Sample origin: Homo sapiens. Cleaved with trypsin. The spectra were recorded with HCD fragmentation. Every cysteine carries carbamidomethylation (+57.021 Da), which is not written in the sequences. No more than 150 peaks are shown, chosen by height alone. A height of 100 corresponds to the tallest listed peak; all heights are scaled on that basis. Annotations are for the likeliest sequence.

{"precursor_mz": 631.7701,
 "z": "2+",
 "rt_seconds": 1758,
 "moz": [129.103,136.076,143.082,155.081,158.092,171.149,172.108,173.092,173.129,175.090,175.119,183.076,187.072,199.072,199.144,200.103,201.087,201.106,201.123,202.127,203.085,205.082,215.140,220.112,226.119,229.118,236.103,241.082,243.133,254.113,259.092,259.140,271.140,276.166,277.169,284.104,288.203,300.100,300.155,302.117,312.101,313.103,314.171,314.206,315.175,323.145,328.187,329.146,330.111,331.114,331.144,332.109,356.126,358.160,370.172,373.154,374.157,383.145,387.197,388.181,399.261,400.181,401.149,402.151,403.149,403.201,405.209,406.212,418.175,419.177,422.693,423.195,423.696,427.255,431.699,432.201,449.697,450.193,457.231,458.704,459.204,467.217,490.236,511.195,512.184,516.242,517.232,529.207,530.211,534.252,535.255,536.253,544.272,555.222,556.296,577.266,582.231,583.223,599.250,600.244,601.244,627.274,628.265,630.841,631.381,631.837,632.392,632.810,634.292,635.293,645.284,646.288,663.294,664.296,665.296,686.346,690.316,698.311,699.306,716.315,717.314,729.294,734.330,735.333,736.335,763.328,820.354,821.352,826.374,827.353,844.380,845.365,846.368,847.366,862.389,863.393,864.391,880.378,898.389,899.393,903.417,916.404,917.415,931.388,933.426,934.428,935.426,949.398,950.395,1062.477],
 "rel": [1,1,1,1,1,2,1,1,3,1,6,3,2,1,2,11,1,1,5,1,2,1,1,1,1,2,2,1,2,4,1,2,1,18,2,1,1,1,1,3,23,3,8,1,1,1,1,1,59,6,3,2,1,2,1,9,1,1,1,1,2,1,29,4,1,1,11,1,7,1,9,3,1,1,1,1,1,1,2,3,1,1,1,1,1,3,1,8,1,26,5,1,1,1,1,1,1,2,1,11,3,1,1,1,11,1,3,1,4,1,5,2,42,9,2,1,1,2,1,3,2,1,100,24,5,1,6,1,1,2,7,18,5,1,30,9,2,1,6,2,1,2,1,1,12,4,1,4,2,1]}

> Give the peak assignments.
175.119 = y1; 276.166 = y2; 405.209 = y3; 534.252 = y4; 663.294 = y5; 734.330 = y6; 862.389 = y7; 431.699 = y7++; 933.426 = y8; 467.217 = y8++; 199.072 = b2; 330.111 = b3; 401.149 = b4; 529.207 = b5; 600.244 = b6; 158.092 = y1-NH3; 259.140 = y2-NH3; 387.197 = y3-H2O; 388.181 = y3-NH3; 516.242 = y4-H2O; 645.284 = y5-H2O; 323.145 = y5-H2O++; 716.315 = y6-H2O; 844.380 = y7-H2O; 845.365 = y7-NH3; 422.693 = y7-H2O++; 916.404 = y8-NH3; 458.704 = y8-NH3++; 312.101 = b3-H2O; 511.195 = b5-H2O; 512.184 = b5-NH3; 582.231 = b6-H2O; 583.223 = b6-NH3; 302.117 = a3; 373.154 = a4; 172.108 = int. AQ-CO; 173.092 = int. AE-CO; 175.090 = int. MA-CO; 183.076 = int. AE-H2O; 200.103 = int. AQ; 201.087 = int. AE; 203.085 = int. MA; 241.082 = int. EE-H2O; 259.092 = int. EE; 271.140 = int. AQA; 329.146 = int. QAE; 331.144 = int. MAQ; 400.181 = int. AQAE; 418.175 = int. SMAQ; 201.106 = int. AQ iso1; 277.169 = y2 iso1; 313.103 = b3-H2O iso1; 331.114 = b3 iso1; 374.157 = a4 iso1; 402.151 = b4 iso1; 406.212 = y3 iso1; 419.177 = int. SMAQ iso1; 423.195 = y7-H2O++ iso1; 423.696 = y7-H2O++ iso2; 432.201 = y7++ iso1; 459.204 = y8-NH3++ iso1; 530.211 = b5 iso1; 535.255 = y4 iso1; 536.253 = y4 iso2; 601.244 = b6 iso1; 646.288 = y5-H2O iso1; 664.296 = y5 iso1; 665.296 = y5 iso2; 717.314 = y6-H2O iso1; 735.333 = y6 iso1; 736.335 = y6 iso2; 846.368 = y7-NH3 iso1; 847.366 = y7-NH3 iso2; 863.393 = y7 iso1; 864.391 = y7 iso2; 917.415 = y8-NH3 iso1; 934.428 = y8 iso1; 935.426 = y8 iso2

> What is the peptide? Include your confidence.
(-17.03)-QSMAQAEEETR - 99%

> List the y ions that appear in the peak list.
y1, y2, y3, y4, y5, y6, y7 and y8.